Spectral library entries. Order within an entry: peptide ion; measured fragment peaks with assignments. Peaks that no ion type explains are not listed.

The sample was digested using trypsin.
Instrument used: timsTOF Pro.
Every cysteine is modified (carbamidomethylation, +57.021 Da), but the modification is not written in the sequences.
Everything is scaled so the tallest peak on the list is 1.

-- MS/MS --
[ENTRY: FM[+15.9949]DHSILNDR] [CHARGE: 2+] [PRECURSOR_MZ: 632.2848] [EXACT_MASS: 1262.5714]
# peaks
* MZ: 290.1423, rel: 0.26, ion: y2
* MZ: 410.1389, rel: 0.28, ion: b3
* MZ: 427.7230, rel: 1.00, ion: y7++
* MZ: 483.1977, rel: 0.61, ion: b4-CH4SO
* MZ: 485.2373, rel: 0.36, ion: y8++
* MZ: 517.2720, rel: 0.31, ion: y4
* MZ: 600.2876, rel: 0.27, ion: parent-CH4SO++
* MZ: 600.7919, rel: 0.32, ion: parent-CH4SO++ M+1
* MZ: 623.2731, rel: 0.26, ion: parent-H2O++
* MZ: 630.3445, rel: 0.83, ion: y5
* MZ: 717.3958, rel: 0.35, ion: y6
* MZ: 854.4429, rel: 0.54, ion: y7
* MZ: 969.4622, rel: 0.51, ion: y8
Estimated confidence: 0.99